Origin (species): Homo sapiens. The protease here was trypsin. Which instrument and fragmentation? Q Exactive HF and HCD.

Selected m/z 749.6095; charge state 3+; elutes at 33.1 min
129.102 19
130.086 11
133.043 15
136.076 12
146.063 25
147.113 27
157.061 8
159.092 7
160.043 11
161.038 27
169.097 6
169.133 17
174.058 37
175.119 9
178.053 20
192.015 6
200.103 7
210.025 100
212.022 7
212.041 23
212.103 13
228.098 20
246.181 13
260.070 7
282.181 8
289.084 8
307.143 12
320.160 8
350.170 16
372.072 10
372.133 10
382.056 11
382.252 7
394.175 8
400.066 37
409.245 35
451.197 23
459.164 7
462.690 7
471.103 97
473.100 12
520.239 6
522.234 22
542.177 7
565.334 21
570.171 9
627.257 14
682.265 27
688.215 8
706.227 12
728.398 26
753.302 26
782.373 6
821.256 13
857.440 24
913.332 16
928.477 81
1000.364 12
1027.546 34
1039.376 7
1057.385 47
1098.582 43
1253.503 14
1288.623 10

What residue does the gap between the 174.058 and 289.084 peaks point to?
gap=115.026; residue=aspartate (D); residue mass=115.027

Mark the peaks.
y1 +K	147.113
y2 +C(cam)	307.143
y3 +S	394.175
y4 +G	451.197
y5 +A	522.234
y6 +C(cam)	682.265
y7 +A	753.302
y8 +C(cam)	913.332
y9 +S	1000.364
y10 +G	1057.385
y12 +PV	1253.503
y12^2+	627.257
b1 +(ac)-M	174.058
b2 +D	289.084
y1-H2O	129.102
y1-NH3	130.086
y10-H2O	1039.376
a1	146.063
internal PNC(cam)	372.133
internal PNC(cam)S	459.164
internal PNC(cam)SC(cam)S	706.227
Imm-C(cam)	133.043

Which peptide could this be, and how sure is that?
(ac)-MDPNC(cam)SC(cam)SPVGSC(cam)AC(cam)AGSC(cam)K (99%)

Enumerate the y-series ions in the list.
y1, y2, y3, y4, y5, y6, y7, y8, y9, y10 and y12.